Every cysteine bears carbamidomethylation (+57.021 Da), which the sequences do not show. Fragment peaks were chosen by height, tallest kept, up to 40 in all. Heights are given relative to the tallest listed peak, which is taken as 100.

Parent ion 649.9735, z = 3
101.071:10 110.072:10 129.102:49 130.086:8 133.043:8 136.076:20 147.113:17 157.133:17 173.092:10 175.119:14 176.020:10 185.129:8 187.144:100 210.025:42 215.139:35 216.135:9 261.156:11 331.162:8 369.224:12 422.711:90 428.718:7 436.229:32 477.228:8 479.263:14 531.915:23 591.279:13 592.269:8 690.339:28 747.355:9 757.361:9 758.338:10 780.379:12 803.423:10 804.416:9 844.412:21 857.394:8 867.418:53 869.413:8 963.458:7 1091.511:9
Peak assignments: y1 +K 147.113, y2 +N 261.156, y4 +SE 477.228, y5 +N 591.279, y6 +V 690.339, y7 +I 803.423, y8 +C 963.458, y10 +GA 1091.511, b2 +SK 216.135, b3 +D 331.162, b7 758.338, b8 +V 857.394, y1-H2O 129.102, y1-NH3 130.086, Imm-Q 101.071, Imm-C(cam) 133.043
Candidate: SKDPN[+0.9840]SQVGACIVNSENK - tentative, 50%; SKDPNSQ[+0.9840]VGACIVNSENK - tentative, 45%
The fragments leave the site open.
Species: Homo sapiens
Measured neutral mass: 1946.899 Da

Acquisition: Sample species: Homo sapiens. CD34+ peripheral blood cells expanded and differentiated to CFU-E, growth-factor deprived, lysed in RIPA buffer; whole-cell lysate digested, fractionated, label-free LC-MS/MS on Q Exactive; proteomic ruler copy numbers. Sample conditions: strain: primary erythroid progenitor (CFU-E) cells; material: whole cell lysate; clinical group: healthy donor; treatment: unstimulated, growth factor deprived; method: label-free LC-MS/MS, Q Exactive. The digestion used trypsin. Note that fragmentation was by HCD.